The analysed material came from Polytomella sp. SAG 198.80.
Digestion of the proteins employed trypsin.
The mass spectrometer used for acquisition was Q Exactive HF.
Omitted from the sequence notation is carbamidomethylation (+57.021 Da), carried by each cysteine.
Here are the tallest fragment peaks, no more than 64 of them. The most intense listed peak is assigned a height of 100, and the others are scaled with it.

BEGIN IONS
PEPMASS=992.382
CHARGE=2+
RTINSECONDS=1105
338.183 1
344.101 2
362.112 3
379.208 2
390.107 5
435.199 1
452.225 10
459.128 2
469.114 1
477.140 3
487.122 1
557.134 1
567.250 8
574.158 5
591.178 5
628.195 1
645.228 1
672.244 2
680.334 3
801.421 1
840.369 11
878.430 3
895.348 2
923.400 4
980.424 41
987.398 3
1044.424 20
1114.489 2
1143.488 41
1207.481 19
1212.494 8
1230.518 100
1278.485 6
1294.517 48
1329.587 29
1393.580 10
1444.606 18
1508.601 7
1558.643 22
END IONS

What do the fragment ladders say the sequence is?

The precursor has m/z 992.382 and charge 2+, which gives a neutral mass of 1982.749 Da.

Here is the y series, read from the C-terminus and starting from water plus a proton (19.018):
y2 338.183: +319.165 = possibly R + Y
y3 452.225: +114.042 = N
y4 567.250: +115.025 = D
y5 680.334: +113.084 = L/I
y6 840.369: +160.035 = C(+57.02)
y7 987.398: +147.029 = M(+15.99)
y8 1044.424: +57.026 = G
y9 1207.481: +163.057 = Y
y10 1294.517: +87.036 = S
y11 1393.580: +99.063 = V
y12 1508.601: +115.021 = D
From: last y ion; to: whole peptide (MH+); difference: 475.16 = an unresolved gap

b ladder, read from the N-terminal end, beginning with a proton (1.007):
b? 362.112: +361.105 = an unresolved gap
b? 591.178: +229.066 = possibly D + N

Joining the ladders at b 362.112 and y 1508.601: 114.05 = N

Putting the steps together: <361.105>NDVSYGM[Oxidation]CLDN<319.165>. This is not a full sequence. Any L could be I.

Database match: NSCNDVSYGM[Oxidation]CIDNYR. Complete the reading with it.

361.105 = NSC[Carbamidomethyl] (calculated 361.106)
319.165 = YR (calculated 319.164)
Total: 1982.756 Da calculated, 1982.749 Da from the precursor.

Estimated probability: 0.99
Matched peaks: 1230.518 y10-CH4SO | 1294.517 y10 | 1143.488 y9-CH4SO | 980.424 y8-CH4SO | 1329.587 y11-CH4SO | 1044.424 y8 | 1207.481 y9 | 1444.606 y12-CH4SO | 840.369 y6 | 452.225 y3 | 1393.580 y11 | 567.250 y4 | 1508.601 y12 | 390.107 internal-CND | 574.158 b5-NH3 | 591.178 b5 | 923.400 y7-CH4SO | 477.140 internal-SCND | 362.112 b3 | 987.398 y7 | 680.334 y5 | 459.128 b4-NH3 | 344.101 b3-H2O | 672.244 b6-H2O | 338.183 y2 | 435.199 y3-NH3